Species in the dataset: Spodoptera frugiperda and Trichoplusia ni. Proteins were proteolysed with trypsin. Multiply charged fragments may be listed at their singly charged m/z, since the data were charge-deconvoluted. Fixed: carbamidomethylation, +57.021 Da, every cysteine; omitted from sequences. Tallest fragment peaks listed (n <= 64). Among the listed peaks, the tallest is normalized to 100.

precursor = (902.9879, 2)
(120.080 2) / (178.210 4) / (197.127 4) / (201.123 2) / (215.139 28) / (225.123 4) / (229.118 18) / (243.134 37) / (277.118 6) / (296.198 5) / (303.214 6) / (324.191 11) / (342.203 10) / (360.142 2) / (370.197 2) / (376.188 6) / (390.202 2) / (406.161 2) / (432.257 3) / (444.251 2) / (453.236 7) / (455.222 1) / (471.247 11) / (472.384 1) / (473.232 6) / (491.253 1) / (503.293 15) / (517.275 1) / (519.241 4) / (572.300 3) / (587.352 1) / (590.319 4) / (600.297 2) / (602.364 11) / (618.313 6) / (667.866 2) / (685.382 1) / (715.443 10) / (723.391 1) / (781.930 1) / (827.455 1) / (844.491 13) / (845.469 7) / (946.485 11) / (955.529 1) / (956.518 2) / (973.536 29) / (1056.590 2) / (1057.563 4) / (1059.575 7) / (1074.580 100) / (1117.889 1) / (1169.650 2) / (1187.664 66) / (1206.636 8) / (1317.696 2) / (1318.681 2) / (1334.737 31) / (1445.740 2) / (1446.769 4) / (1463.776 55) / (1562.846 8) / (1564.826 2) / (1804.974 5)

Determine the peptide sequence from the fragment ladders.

The precursor is at m/z 902.9879, its charge is 2+, and its neutral mass is 1803.961 Da.

The y series goes from the C-terminus, and its starting value is water plus a proton (19.018):
y2 303.214: +284.196 = a mass that would fit K + R
y3 432.257: +129.043 = E
y4 503.293: +71.036 = A
y5 602.364: +99.071 = V
y6 715.443: +113.079 = L/I
y7 844.491: +129.048 = E
y8 973.536: +129.045 = E
y9 1074.580: +101.044 = T
y10 1187.664: +113.084 = L/I
y11 1334.737: +147.073 = F
y12 1463.776: +129.039 = E
y13 1562.846: +99.070 = V
The whole peptide (MH+) lies 242.12 above the last y ion, matching a mass that would fit E + L/I, or K + N

Beginning at a proton (1.007), read the b ions from the N-terminus:
b2 243.134: +242.127 = a mass that would fit E + L/I, or K + N
b3 342.203: +99.069 = V
b4 471.247: +129.044 = E
b5 618.313: +147.066 = F

Partial sequence: [242.127 Da]VEFLTEELVAE[284.196 Da]. Each L may be isoleucine.

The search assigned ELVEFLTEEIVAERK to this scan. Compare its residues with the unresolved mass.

EL weighs 242.127, for the gap of 242.127.
RK weighs 284.196, for the gap of 284.196.
Total: 1803.962 Da calculated, 1803.961 Da from the precursor.

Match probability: 0.99
Fragment annotation:
* 303.214 = y2
* 432.257 = y3
* 503.293 = y4
* 602.364 = y5
* 715.443 = y6
* 844.491 = y7
* 973.536 = y8
* 1074.580 = y9
* 1187.664 = y10
* 1334.737 = y11
* 667.866 = y11^2
* 1463.776 = y12
* 1562.846 = y13
* 781.930 = y13^2
* 243.134 = b2
* 342.203 = b3
* 471.247 = b4
* 618.313 = b5
* 827.455 = y7-NH3
* 955.529 = y8-H2O
* 1057.563 = y9-NH3
* 1169.650 = y10-H2O
* 1317.696 = y11-NH3
* 723.391 = y12-H2O^2
* 225.123 = b2-H2O
* 324.191 = b3-H2O
* 453.236 = b4-H2O
* 600.297 = b5-H2O
* 215.139 = a2
* 590.319 = a5
* 1804.974 = parent
* 201.123 = internal VE-CO
* 229.118 = internal VE
* 277.118 = internal EF
* 360.142 = internal TEE
* 376.188 = internal VEF
* 390.202 = internal EFL
* 491.253 = internal EFLT
* 120.080 = immonium F